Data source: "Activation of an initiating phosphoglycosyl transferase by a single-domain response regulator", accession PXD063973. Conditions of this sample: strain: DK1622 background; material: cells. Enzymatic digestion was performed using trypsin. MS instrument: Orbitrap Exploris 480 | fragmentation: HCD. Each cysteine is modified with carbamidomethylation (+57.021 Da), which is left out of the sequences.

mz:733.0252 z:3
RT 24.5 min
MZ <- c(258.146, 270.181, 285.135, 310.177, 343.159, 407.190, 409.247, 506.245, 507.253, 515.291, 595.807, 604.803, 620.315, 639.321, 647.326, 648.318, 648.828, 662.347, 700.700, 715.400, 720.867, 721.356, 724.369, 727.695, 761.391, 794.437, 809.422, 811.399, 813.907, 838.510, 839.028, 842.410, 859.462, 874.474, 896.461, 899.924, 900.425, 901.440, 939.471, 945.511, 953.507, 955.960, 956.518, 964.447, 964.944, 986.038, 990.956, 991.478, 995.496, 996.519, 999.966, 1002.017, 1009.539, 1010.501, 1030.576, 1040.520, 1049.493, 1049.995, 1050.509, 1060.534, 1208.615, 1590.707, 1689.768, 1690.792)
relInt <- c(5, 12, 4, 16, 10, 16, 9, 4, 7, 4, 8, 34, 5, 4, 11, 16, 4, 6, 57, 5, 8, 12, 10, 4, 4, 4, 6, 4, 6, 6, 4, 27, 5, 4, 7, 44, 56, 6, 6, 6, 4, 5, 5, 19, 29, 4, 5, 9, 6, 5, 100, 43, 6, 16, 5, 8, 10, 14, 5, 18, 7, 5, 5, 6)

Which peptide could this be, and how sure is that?
VVAEN[Deamidated]GWFAARPSGTEDVYK
Confidence: confident
Could also be: none

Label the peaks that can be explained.
999.966 (y18 2+), 900.425 (y16 2+ 13C), 899.924 (y16 2+), 964.944 (y17 2+ 13C), 842.410 (y15 2+), 964.447 (y17 2+), 310.177 (y2), 1049.995 (y19 2+ 13C), 270.181 (b3), 647.326 (y12 2+), 1049.493 (y19 2+), 409.247 (y3), 720.867 (y13 2+), 507.253 (y4-NH3), 813.907 (y14 2+), 990.956 (y18-H2O 2+), 811.399 (y7)

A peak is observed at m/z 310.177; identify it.
Peak m/z 310.177 -> y2: the last 2 residues (YK), charge 1+.

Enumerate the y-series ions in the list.
y2, y3, y7, y12, y13, y14, y15, y16, y17, y18 and y19.

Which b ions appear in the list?
b3.

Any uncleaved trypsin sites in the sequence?
It has none.